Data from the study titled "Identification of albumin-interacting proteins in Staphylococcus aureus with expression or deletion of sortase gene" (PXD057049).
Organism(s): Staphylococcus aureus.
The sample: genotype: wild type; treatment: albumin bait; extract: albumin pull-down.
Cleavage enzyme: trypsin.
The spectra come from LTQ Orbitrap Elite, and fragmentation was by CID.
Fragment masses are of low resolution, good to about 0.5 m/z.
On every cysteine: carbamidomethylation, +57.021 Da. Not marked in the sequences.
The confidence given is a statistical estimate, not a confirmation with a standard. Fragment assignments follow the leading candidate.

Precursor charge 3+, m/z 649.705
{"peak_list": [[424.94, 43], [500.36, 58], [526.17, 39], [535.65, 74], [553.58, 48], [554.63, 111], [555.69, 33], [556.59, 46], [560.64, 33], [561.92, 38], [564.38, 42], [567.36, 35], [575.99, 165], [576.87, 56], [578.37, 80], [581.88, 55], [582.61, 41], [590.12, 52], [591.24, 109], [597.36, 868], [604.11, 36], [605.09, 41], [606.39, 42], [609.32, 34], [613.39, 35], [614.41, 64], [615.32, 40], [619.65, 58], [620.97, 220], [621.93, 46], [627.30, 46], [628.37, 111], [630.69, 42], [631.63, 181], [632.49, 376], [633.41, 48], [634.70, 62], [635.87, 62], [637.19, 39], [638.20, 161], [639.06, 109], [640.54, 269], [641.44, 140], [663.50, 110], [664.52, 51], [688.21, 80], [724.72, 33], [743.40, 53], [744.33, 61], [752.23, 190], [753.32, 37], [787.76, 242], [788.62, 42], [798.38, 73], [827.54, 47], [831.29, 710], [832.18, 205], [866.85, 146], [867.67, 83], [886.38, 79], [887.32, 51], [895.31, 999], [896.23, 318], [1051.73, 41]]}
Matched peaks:
m/z 500.36: y4
m/z 663.50: y5
m/z 581.88: y10^2
m/z 638.20: y11^2
m/z 688.21: y12^2
m/z 752.23: y13^2
m/z 787.76: y14^2
m/z 831.29: y15^2
m/z 554.63: y15^3
m/z 866.85: y16^2
m/z 895.31: y17^2
m/z 597.36: y17^3
m/z 620.97: y18^3
m/z 664.52: y5 iso1
Peptide: SAGASAQVLGKEGKYVLIR
How sure: very high, 99%
PTMs: none
Calculated mass: 1946.0949 Da
Bond coverage: 11 of 18
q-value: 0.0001
Taxon: Staphylococcus aureus
Measured neutral mass: 1946.093 Da
Order taken from the database: G10-K14, V16-R19